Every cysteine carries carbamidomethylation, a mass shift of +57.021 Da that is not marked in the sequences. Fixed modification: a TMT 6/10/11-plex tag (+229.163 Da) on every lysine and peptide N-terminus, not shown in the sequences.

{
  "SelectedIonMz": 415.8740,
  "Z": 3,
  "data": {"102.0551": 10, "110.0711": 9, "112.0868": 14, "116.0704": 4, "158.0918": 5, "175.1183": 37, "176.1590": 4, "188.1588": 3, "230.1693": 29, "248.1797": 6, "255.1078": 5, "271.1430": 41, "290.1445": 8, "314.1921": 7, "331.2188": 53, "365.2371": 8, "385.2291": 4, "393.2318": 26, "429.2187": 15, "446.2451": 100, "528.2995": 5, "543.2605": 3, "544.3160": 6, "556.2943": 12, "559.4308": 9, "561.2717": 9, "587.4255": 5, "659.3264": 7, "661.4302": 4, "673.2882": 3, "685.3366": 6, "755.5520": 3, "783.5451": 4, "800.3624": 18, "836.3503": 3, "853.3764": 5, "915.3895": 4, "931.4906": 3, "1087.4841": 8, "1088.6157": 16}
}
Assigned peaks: y1 at 175.12, y2 at 331.22, y3 at 446.25, y4 at 561.27, y6 at 853.38, b1 at 393.23, b2 at 556.29, b3 at 685.34, b4 at 800.36, b5 at 915.39, y1-NH3 at 158.09, y2-NH3 at 314.19, y3-NH3 at 429.22, y4-H2O at 543.26, y5-NH3 at 673.29, y6-NH3 at 836.35, a1 at 365.24, a2 at 528.30, Imm-E at 102.06, Imm-R-NH3 at 112.09, whole tag at 230.17
Rank 1: YYEDDRR 99%
PTMs: only the fixed ones; Precursor error: +1.1 ppm; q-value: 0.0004; Stretches of unproven order: none

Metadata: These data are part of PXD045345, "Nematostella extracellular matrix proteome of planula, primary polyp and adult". Sampled organism(s): Nematostella vectensis. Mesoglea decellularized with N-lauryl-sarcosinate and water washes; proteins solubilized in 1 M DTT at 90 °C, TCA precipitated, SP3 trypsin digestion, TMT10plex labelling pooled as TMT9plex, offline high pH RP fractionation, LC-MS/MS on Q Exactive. Sample details: material: decellularized mesoglea (extracellular matrix). Protein digestion was performed with trypsin. Instrument = Q Exactive.